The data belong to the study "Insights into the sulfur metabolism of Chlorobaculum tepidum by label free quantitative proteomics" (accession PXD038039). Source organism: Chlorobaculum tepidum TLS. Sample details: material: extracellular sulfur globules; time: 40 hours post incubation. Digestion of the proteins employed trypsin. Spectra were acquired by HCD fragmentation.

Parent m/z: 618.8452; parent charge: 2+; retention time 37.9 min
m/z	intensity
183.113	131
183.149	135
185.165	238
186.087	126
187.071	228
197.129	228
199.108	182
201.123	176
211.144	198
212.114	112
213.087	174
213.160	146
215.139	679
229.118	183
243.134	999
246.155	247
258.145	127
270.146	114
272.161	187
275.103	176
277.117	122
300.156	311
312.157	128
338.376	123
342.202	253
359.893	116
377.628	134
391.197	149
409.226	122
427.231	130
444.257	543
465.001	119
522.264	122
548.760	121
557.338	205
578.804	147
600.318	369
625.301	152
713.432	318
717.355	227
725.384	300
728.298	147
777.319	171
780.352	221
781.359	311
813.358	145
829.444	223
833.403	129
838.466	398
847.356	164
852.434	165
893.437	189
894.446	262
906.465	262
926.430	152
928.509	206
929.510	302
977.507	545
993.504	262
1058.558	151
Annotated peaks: 725.384 (y6) | 838.466 (y7 +L) | 187.071 (b2 +AD) | 300.156 (b3 +L) | 272.161 (a3)
Top hit: ADLVLFTDSKK (90%)
Elemental formula: C56H93N13O18; Monoisotopic mass: 1235.6762 Da; Explained intensity: 11%; Cleavages seen: 4 of 10; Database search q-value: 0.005; From protein: Shikimate kinase (aroK, Q8KCL0); Stretches of unproven order: A1-D2, F6-K11